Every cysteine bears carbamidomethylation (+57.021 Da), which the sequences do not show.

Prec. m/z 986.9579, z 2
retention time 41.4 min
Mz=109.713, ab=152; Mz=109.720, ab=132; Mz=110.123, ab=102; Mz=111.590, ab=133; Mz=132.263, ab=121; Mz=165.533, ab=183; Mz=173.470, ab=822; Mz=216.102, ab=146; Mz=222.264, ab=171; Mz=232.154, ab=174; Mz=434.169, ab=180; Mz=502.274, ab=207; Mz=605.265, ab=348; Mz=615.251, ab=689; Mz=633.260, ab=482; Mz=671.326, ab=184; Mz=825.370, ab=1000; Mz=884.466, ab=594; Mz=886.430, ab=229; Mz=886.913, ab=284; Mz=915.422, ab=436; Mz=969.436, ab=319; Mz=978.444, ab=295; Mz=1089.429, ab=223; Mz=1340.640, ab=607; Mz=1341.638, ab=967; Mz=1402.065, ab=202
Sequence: SGGPGGGYPGGNMPVWAQGAR
Match confidence: 0.60
Other candidates: -
Fragment annotation:
502.274	y5
884.466	y8
1340.640	y13
886.430	y18++
633.260	b8
1089.429	b13
671.326	y6-NH3
615.251	b8-H2O
605.265	a8
978.444	precursor-NH3++
1341.638	y13 M+1

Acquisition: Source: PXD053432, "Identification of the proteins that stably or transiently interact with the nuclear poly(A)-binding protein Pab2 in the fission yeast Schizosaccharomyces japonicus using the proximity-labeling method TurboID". Species sampled: Schizosaccharomyces japonicus. The digesting enzyme was trypsin. Spectra from Orbitrap Fusion, fragmentation method HCD.